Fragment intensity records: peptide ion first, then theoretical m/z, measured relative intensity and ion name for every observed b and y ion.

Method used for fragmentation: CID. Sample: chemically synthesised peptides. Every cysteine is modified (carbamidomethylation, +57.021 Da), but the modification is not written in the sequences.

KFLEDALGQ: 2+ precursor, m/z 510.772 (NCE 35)
147.076	40	y1
204.098	340	y2
276.171	30	b2
317.182	130	y3
388.219	90	y4
389.255	130	b3
437.737	20	b8++
503.246	220	y5
518.297	90	b4
632.289	140	y6
633.324	150	b5
704.361	200	b6
745.373	60	y7
817.445	999	b7
874.467	390	b8
892.441	10	y8

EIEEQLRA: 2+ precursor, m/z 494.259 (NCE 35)
243.134	122	b2
246.156	828	y2
359.240	512	y3
372.177	49	b3
373.196	195	y6++
429.738	97	y7++
449.735	999	b7++
487.299	463	y4
616.341	341	y5
629.278	97	b5
742.362	49	b6
745.384	292	y6
858.468	24	y7

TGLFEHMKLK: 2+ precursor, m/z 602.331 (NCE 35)
260.197	260	y2
272.160	310	b3
328.699	50	y5++
343.169	30	b6++
388.292	210	y3
393.221	40	y6++
419.229	70	b4
466.755	599	y7++
472.737	130	b8++
519.332	470	y4
523.297	759	y8++
529.279	400	b9++
548.271	170	b5
551.807	470	y9++
656.391	859	y5
685.330	350	b6
785.434	809	y6
816.371	559	b7
932.502	999	y7
944.466	679	b8
1045.586	80	y8
1057.550	859	b9

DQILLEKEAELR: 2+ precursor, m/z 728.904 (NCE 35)
244.093	460	b2
288.203	440	y2
357.177	500	b3
417.246	80	y3
437.735	20	y7++
470.261	320	b4
488.283	280	y4
494.277	40	y8++
550.819	290	y9++
583.345	150	b5
607.361	250	y10++
617.325	509	y5
641.848	20	b11++
671.390	689	y11++
712.388	150	b6
745.420	679	y6
840.483	20	b7
874.463	999	y7
969.525	170	b8
987.547	999	y8
1040.562	90	b9
1100.631	719	y9
1169.605	380	b10
1213.715	130	y10
1282.689	40	b11

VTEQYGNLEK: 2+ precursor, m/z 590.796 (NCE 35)
201.123	150	b2
276.155	110	y2
330.166	40	b3
362.187	30	y6++
389.239	140	y3
426.217	20	y7++
458.225	190	b4
490.738	290	y8++
503.282	150	y4
541.262	529	y9++
560.304	999	y5
621.288	240	b5
678.309	50	b6
723.367	829	y6
792.352	40	b7
851.426	529	y7
905.436	80	b8
980.468	859	y8
1034.479	120	b9
1081.516	120	y9

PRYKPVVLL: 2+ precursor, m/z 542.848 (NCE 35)
245.186	70	y2
254.161	40	b2
371.224	50	b6++
417.224	10	b3
420.758	390	b7++
477.300	999	b8++
545.319	10	b4
741.441	130	b6
831.534	10	y7
840.509	160	b7

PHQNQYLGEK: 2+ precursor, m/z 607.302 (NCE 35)
235.119	470	b2
276.155	30	y2
303.143	20	b5++
333.177	120	y3
363.178	90	b3
369.195	10	y6++
426.217	20	y7++
441.217	20	b7++
446.261	80	y4
469.728	20	b8++
477.220	20	b4
490.246	20	y8++
534.249	60	b9++
558.775	999	y9++
737.383	40	y6
768.342	60	b6
851.426	320	y7
881.426	140	b7
938.448	30	b8
979.484	619	y8
1067.490	140	b9
1116.543	30	y9

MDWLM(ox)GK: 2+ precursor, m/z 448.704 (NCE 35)
147.113	50	y1
204.134	599	y2
247.075	450	b2
351.170	150	y3
433.154	150	b3
464.254	250	y4
650.333	999	y5
693.273	200	b5
750.295	50	b6
765.360	749	y6

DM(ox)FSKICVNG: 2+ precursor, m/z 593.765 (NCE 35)
190.082	190	y2
263.070	370	b2
289.151	110	y3
313.136	10	b5++
345.684	20	y6++
369.678	10	b6++
389.200	30	y7++
410.138	230	b3
449.181	330	y4
462.734	90	y8++
497.170	220	b4
499.228	280	b8++
536.252	230	y9++
556.249	749	b9++
562.265	380	y5
625.265	180	b5
690.360	190	y6
738.349	450	b6
777.392	440	y7
898.380	350	b7
924.461	799	y8
997.448	999	b8

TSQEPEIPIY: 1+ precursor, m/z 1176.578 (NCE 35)
392.218	30	y3
446.188	30	b4
505.302	20	y4
672.284	30	b6
731.397	180	y6
785.368	999	b7
860.440	20	y7
882.420	20	b8
988.499	10	y8
995.504	140	b9

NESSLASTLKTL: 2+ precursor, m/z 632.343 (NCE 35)
233.150	360	y2
244.093	80	b2
331.125	40	b3
361.245	120	y3
367.226	20	y7++
418.157	20	b4
423.768	10	y8++
467.284	160	y9++
474.329	90	y4
510.800	60	y10++
516.272	190	b10++
531.241	110	b5
566.796	999	b11++
575.376	180	y5
602.278	200	b6
662.408	240	y6
689.310	60	b7
733.445	200	y7
790.358	40	b8
846.529	80	y8
903.442	350	b9
933.562	90	y9
1020.594	190	y10
1031.537	589	b10
1132.584	120	b11

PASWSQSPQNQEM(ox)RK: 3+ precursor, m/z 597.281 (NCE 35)
256.129	40	b3
442.208	20	b4
523.756	40	y8++
529.241	20	b5
567.272	80	y9++
579.292	20	y4
631.301	50	y10++
674.817	310	y11++
744.331	10	b7
767.857	230	y12++
811.373	999	y13++
822.365	20	b14++
846.892	280	y14++
1046.505	10	y8

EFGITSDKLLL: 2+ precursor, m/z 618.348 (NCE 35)
245.186	130	y2
277.118	30	b2
358.270	50	y3
439.716	20	b8++
447.224	20	b4
486.365	50	y4
496.258	210	b9++
548.271	100	b5
552.800	999	b10++
553.826	40	y10++
601.392	150	y5
688.424	210	y6
750.330	20	b7
789.472	70	y7
878.425	60	b8
959.577	20	y9
991.509	440	b9
1104.594	320	b10